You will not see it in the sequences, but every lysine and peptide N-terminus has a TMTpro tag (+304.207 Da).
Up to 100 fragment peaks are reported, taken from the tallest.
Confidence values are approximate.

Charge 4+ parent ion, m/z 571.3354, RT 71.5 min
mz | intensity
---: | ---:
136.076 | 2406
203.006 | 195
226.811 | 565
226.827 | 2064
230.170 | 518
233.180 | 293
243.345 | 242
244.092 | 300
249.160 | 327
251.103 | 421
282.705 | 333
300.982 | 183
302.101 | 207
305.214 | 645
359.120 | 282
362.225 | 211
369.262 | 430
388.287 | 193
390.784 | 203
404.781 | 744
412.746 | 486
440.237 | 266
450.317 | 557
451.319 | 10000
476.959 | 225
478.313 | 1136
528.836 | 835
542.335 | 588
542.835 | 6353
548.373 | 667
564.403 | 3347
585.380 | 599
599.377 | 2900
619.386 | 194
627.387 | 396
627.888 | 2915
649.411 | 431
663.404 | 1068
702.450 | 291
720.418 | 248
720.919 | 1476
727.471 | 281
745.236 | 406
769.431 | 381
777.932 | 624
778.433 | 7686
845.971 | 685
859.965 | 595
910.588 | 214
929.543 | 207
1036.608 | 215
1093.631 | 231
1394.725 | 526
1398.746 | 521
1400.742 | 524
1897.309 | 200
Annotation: 451.319 [y1+], 564.403 [y2+], 282.705 [y2++], 727.471 [y3+], 369.262 [b1++], 404.781 [b2++], 478.313 [b3++], 542.835 [b4++], 599.377 [b5++], 627.888 [b6++], 663.404 [b7++], 720.919 [b8++], 778.433 [b9++], 859.965 [b10++], 412.746 [y4-H2O++], 769.431 [b9-H2O++], 244.092 [int. GAD], 359.120 [int. GADD], 136.076 [imm Y], 305.214 [intact tag]
Leading candidate: KAFEIGADDYIK (prob. 99%)
Modified residues: only the fixed ones | Chemical formula: C87[13C]21H171N17[15N]6O29 | Monoisotopic mass: 2281.3140 Da | Share of listed intensity explained: 74% | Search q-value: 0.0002 | From protein: Putative transcriptional regulator PhoB-like (Bd0374, Q6MQT6) | Organism: Bdellovibrio bacteriovorus | Observed mass: 2281.312 Da

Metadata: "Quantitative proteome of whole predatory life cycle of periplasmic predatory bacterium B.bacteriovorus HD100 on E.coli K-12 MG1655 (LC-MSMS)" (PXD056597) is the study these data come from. organism=Bdellovibrio bacteriovorus HD100. Experimental condition: strain: HD100 and K-12 MG1655; material: cell pellet; genotype: wild type; medium: Ca/HEPES buffer. Protein cleavage by trypsin. The instrument was Orbitrap Fusion Lumos.